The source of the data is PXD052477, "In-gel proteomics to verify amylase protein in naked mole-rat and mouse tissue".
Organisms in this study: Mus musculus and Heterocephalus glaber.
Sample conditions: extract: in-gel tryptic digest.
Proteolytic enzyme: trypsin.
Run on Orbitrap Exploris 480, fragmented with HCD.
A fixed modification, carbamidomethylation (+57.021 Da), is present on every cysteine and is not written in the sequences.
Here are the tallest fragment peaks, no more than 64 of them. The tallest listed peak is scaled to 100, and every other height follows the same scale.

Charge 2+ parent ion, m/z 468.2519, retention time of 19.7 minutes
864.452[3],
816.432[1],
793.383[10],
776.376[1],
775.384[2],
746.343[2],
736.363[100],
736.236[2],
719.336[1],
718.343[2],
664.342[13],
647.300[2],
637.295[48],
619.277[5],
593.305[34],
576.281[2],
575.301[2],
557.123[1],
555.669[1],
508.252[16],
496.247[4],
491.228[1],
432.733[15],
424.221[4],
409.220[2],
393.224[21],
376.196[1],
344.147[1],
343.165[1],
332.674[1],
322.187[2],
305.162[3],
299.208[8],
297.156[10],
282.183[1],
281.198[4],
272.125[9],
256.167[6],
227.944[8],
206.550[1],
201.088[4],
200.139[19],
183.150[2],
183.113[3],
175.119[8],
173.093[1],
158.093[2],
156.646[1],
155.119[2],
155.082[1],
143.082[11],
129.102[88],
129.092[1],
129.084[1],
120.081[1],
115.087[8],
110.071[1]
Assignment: AKVEDAFR
Reliability: 99%
Also possible: none in contention
Modified residues: none | Monoisotopic mass: 934.4872 Da | Mass error: +2.2 ppm | Intensity explained: 52% | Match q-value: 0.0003 | Precursor neutral mass: 934.489 Da | Order not shown by the fragments: none
Ions assigned:
864.452[3] "y7",
816.432[1] "unassigned",
793.383[10] "unassigned",
776.376[1] "unassigned",
775.384[2] "unassigned",
746.343[2] "unassigned",
736.363[100] "y6",
736.236[2] "unassigned",
719.336[1] "y6-17",
718.343[2] "unassigned",
664.342[13] "unassigned",
647.300[2] "unassigned",
637.295[48] "y5",
619.277[5] "unassigned",
593.305[34] "unassigned",
576.281[2] "unassigned",
575.301[2] "unassigned",
557.123[1] "unassigned",
555.669[1] "unassigned",
508.252[16] "y4",
496.247[4] "unassigned",
491.228[1] "y4-17",
432.733[15] "y7(2+)",
424.221[4] "y7-17(2+)",
409.220[2] "unassigned",
393.224[21] "y3",
376.196[1] "y3-17",
344.147[1] "int. VED",
343.165[1] "unassigned",
332.674[1] "unassigned",
322.187[2] "y2",
305.162[3] "y2-17",
299.208[8] "b3",
297.156[10] "unassigned",
282.183[1] "b3-17",
281.198[4] "b3-18",
272.125[9] "unassigned",
256.167[6] "unassigned",
227.944[8] "unassigned",
206.550[1] "unassigned",
201.088[4] "unassigned",
200.139[19] "b2",
183.150[2] "unassigned",
183.113[3] "b2-17",
175.119[8] "y1",
173.093[1] "unassigned",
158.093[2] "y1-17",
156.646[1] "unassigned",
155.119[2] "unassigned",
155.082[1] "unassigned",
143.082[11] "unassigned",
129.102[88] "unassigned",
129.092[1] "unassigned",
129.084[1] "unassigned",
120.081[1] "F immonium",
115.087[8] "unassigned",
110.071[1] "unassigned"